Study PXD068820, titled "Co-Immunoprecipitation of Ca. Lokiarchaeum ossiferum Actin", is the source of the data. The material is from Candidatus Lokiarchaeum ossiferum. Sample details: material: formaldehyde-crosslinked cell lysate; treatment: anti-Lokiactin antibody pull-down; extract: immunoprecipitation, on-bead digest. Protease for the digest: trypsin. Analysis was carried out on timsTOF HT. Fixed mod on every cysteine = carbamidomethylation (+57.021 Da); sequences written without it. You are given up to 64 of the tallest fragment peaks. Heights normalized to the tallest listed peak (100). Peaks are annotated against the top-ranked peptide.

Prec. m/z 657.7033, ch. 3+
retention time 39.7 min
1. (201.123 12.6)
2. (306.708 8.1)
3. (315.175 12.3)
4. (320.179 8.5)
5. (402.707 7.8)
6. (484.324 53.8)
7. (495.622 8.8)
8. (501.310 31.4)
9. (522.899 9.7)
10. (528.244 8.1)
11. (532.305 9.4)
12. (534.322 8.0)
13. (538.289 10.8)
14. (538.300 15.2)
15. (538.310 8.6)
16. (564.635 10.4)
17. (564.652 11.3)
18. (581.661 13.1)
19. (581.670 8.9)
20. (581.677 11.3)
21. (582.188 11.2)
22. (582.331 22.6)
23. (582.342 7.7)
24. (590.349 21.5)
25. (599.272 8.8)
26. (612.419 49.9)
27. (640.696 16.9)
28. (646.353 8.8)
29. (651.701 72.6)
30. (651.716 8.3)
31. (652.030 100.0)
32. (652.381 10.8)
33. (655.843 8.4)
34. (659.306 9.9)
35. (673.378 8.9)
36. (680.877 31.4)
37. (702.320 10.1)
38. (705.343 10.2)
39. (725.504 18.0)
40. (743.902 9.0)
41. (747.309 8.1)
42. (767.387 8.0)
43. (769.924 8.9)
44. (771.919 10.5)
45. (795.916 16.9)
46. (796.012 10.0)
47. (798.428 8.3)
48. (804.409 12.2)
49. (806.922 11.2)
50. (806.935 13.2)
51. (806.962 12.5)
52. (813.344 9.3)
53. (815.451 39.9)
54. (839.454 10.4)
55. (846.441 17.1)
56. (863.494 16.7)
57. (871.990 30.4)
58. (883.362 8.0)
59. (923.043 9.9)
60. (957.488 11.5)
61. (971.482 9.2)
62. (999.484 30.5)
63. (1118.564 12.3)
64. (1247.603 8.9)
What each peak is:
  484.324 y4
  612.419 y5
  725.504 y6
  501.310 y8++
  815.451 y13++
  871.990 y14++
  581.661 y14+++
  806.935 y13-NH3++
  201.123 a2
  651.701 precursor-H2O+++
  652.030 precursor-NH3+++
Leading candidate: EVLQNKEEFEIKPVIR
Chance of being right: 0.90
Modified residues: none | Elemental formula: C89H147N23O27 | Calculated monoisotopic mass: 1970.0837 Da | Bond coverage: 6 of 15 | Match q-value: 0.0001 | Source protein: Uncharacterized protein (NEF87_004387, A0ABY6HZ00) | Species: Candidatus Lokiarchaeum | Measured neutral mass: 1970.088 Da